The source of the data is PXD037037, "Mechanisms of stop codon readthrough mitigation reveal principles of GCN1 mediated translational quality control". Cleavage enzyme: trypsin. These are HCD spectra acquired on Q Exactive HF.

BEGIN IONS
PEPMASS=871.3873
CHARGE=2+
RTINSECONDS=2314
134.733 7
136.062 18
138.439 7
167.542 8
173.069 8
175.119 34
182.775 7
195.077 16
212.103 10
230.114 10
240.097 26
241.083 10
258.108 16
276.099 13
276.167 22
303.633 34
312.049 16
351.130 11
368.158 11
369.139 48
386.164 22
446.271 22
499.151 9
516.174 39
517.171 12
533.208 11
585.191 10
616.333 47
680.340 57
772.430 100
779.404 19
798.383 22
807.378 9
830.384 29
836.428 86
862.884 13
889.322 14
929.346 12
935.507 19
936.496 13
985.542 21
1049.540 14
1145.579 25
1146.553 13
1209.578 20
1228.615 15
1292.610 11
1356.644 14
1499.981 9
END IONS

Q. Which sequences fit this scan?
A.
1. QEQM[+15.9949]C[+57.0215]NVGVSM[+15.9949]GLTR | very high, 99%

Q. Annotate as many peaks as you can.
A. 175.12 (y1) | 230.11 (a2) | 240.10 (b2-H2O) | 241.08 (b2-NH3) | 258.11 (b2) | 276.10 (internal QM[+15.9949]) | 276.17 (y2) | 368.16 (b3-H2O) | 369.14 (b3-NH3) | 386.16 (b3) | 446.27 (y4) | 516.17 (b4-NH3) | 533.21 (b4) | 680.34 (y6) | 772.43 (y8-CH4SO) | 779.40 (y7) | 836.43 (y8) | 862.88 (prec-NH3^2+) | 889.32 (b7-NH3) | 935.51 (y9) | 985.54 (y10-CH4SO) | 1049.54 (y10) | 1145.58 (y11-CH4SO) | 1209.58 (y11) | 1292.61 (y12-CH4SO)

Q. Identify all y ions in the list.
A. y1, y2, y4, y6, y7, y8, y9, y10 and y11.

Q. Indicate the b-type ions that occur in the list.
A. b2, b3 and b4.